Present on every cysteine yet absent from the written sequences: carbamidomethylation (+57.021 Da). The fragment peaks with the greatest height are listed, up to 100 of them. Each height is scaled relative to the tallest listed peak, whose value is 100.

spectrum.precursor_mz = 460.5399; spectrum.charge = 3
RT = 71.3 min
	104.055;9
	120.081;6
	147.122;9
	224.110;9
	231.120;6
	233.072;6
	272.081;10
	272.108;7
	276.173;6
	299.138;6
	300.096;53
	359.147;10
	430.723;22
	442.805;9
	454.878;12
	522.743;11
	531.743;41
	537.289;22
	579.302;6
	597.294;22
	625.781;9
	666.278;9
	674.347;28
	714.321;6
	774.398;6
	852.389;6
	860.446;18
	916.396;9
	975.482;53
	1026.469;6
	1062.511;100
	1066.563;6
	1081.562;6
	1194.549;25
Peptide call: EGMSDSVHFGWK [almost certain]
Chemical formula: C61H86N16O19S | Calculated monoisotopic mass: 1378.5976 Da | Backbone bonds with an ion: 6 of 11 | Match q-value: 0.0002 | Species: Fasciola hepatica | Order not fixed by the main ion series: G2-M3, S6-V7, F9-K12
Fragment assignments: y(4) (537.289), y(5) (674.347), y(7) (860.446), y(7) 2+ (430.723), y(8) (975.482), y(9) (1062.511), y(11) 2+ (625.781), y(9)-H2O 2+ (522.743), b(3)-H2O (300.096), immonium M (104.055), immonium F (120.081)

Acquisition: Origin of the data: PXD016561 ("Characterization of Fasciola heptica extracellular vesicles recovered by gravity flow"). The analysed material came from Fasciola hepatica. Extracellular vesicles from 5 h adult worm excretory-secretory culture, concentrated by gravity flow dialysis (1000 kDa) and 0.2 µm filtered; in-solution trypsin digestion, C18 stage tip, nanoLC-ESI-MS/MS on Orbitrap Fusion, Mascot/Scaffold search. Conditions of this sample: material: extracellular vesicles from excretory-secretory products; time: adult stage, 5 h culture; extract: gravity flow dialysis isolation. Peptides were generated by digestion with trypsin.